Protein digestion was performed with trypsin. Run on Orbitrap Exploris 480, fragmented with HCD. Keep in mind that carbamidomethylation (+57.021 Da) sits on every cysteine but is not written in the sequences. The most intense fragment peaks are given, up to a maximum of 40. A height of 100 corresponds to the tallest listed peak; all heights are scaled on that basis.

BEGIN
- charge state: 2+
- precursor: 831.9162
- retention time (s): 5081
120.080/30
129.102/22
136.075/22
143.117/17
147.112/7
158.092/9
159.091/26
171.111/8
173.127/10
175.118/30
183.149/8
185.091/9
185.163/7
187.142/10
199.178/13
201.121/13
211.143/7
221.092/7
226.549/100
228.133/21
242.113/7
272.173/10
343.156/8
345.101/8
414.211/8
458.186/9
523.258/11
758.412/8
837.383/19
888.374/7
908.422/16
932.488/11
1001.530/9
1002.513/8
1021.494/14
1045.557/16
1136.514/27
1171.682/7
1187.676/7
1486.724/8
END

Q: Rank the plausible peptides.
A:
1. INWIDLAQADYNAR: 99%

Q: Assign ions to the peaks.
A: [(136.075, "Y immonium"), (158.092, "y1-17"), (159.091, "W immonium"), (175.118, "y1"), (228.133, "b2"), (414.211, "b3"), (523.258, "y4"), (837.383, "y7"), (908.422, "y8"), (1021.494, "y9"), (1136.514, "y10")]

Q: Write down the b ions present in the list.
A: b2 and b3.

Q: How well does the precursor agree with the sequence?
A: Theoretical m/z 831.9154; mass error +1.0 ppm.

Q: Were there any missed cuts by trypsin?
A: No, none.